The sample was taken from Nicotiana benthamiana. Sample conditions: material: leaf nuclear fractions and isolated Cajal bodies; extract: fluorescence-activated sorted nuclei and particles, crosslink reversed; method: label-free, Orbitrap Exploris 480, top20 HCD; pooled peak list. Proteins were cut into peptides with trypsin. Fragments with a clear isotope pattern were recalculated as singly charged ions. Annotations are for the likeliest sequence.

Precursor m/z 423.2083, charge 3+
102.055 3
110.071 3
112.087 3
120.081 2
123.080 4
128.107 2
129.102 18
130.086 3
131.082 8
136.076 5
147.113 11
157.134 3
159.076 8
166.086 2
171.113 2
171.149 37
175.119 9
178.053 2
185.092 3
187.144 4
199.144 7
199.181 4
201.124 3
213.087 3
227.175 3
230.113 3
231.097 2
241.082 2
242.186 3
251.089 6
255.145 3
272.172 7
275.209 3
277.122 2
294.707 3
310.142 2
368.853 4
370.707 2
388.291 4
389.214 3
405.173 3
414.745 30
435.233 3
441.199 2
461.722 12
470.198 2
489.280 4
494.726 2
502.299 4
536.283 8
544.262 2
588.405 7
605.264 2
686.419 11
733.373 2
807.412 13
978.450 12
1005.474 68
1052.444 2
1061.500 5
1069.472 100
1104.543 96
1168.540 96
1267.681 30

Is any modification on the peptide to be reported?
Yes, report oxidation on M3.

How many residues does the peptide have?
Residue count: 10.

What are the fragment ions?
175.12	y1 +R
272.17	y2 +P
435.23	y3 +Y
536.28	y4 +T
807.41	y6 +RD
461.72	y7^2 +D
1069.47	y8 +M(+15.99)
1168.54	y9 +V
199.14	b2 +VV
255.15	y2-NH3
1005.47	y8-CH4SO
1052.44	y8-NH3
1104.54	y9-CH4SO
171.15	a2
112.09	imm R-NH3
136.08	imm Y

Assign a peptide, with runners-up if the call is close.
1. VVM(+15.99)DRDTYPR, confident